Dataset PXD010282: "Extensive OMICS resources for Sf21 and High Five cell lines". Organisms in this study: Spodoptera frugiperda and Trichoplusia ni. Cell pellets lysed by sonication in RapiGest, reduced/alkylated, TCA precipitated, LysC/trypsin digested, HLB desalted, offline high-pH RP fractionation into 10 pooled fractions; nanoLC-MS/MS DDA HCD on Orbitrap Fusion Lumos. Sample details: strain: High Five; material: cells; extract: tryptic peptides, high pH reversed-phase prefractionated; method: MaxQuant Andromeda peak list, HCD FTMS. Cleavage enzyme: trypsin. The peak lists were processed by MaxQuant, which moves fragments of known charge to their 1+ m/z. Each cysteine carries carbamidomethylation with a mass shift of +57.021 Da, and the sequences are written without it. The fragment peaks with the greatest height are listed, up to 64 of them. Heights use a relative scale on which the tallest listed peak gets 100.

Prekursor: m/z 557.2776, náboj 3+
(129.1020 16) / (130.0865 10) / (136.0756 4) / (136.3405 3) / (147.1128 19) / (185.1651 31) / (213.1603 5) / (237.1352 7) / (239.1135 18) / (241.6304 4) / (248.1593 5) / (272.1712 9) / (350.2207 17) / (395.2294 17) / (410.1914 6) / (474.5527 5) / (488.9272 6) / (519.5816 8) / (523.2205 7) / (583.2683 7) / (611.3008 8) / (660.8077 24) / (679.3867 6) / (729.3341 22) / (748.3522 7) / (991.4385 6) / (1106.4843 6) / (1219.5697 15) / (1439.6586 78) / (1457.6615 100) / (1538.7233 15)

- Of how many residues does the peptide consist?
  Residues: 14.

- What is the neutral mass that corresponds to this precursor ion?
  Neutral mass: 1668.811 Da; formula: (m/z − 1.00728) × 3.

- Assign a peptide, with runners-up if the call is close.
  IVHTLDQDHTDFTK
Confidence: 0.99

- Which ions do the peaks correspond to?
    129.1020 y1-H2O
  130.0865 y1-NH3
  147.1128 y1
  185.1651 a2
  213.1603 b2
  237.1352 internal VH
  239.1135 internal HT
  248.1593 y2
  350.2207 b3
  395.2294 y3
  519.5816 y13^3
  611.3008 y5
  660.8077 y11^2
  679.3867 b6
  729.3341 y12^2
  748.3522 y6
  991.4385 y8
  1106.4843 y9
  1219.5697 y10
  1439.6586 y12-H2O
  1457.6615 y12
  1538.7233 y13-H2O